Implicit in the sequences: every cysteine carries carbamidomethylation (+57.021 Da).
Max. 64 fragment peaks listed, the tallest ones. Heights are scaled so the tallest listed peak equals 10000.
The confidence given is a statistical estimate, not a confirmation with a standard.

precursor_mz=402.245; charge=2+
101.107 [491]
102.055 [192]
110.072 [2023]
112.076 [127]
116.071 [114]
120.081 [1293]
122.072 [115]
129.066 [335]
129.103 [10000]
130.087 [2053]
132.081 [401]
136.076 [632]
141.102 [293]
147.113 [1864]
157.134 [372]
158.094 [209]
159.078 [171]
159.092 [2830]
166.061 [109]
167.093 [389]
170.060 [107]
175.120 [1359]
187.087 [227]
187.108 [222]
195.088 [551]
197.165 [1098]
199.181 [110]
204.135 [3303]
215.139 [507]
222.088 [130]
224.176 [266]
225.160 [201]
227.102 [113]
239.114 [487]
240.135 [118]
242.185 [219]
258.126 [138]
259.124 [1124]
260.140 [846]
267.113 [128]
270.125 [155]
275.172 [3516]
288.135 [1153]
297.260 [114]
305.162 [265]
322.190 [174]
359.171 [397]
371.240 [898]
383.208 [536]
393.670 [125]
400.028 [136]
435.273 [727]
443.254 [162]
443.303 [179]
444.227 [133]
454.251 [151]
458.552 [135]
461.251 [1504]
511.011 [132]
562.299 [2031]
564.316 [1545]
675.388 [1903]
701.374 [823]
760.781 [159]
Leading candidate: KLTWAGK
Est. probability: 0.99
Formula: C38H62N10O9; Theoretical neutral mass: 802.4701 Da; Cleavages seen: 6 of 6; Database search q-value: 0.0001; Residues the ladder does not order: none
Assigned peaks:
101.107 [491] <a1>
102.055 [192] <?>
110.072 [2023] <?>
112.076 [127] <?>
116.071 [114] <?>
120.081 [1293] <?>
122.072 [115] <?>
129.066 [335] <?>
129.103 [10000] <y1-H2O>
130.087 [2053] <y1-NH3>
132.081 [401] <?>
136.076 [632] <?>
141.102 [293] <?>
147.113 [1864] <y1>
157.134 [372] <?>
158.094 [209] <?>
159.078 [171] <?>
159.092 [2830] <immonium W>
166.061 [109] <?>
167.093 [389] <?>
170.060 [107] <?>
175.120 [1359] <?>
187.087 [227] <?>
187.108 [222] <y2-NH3>
195.088 [551] <?>
197.165 [1098] <?>
199.181 [110] <?>
204.135 [3303] <y2>
215.139 [507] <?>
222.088 [130] <?>
224.176 [266] <b2-H2O>
225.160 [201] <b2-NH3>
227.102 [113] <?>
239.114 [487] <?>
240.135 [118] <?>
242.185 [219] <b2>
258.126 [138] <?>
259.124 [1124] <?>
260.140 [846] <?>
267.113 [128] <?>
270.125 [155] <?>
275.172 [3516] <y3>
288.135 [1153] <?>
297.260 [114] <?>
305.162 [265] <?>
322.190 [174] <?>
359.171 [397] <internal TWA>
371.240 [898] <?>
383.208 [536] <?>
393.670 [125] <?>
400.028 [136] <?>
435.273 [727] <?>
443.254 [162] <?>
443.303 [179] <?>
444.227 [133] <y4-NH3>
454.251 [151] <?>
458.552 [135] <?>
461.251 [1504] <y4>
511.011 [132] <?>
562.299 [2031] <y5>
564.316 [1545] <?>
675.388 [1903] <y6>
701.374 [823] <?>
760.781 [159] <?>

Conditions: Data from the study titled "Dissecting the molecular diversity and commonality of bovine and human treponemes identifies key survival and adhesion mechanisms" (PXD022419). The sample: material: cell pellet. enzyme=trypsin. The instrument was Q Exactive.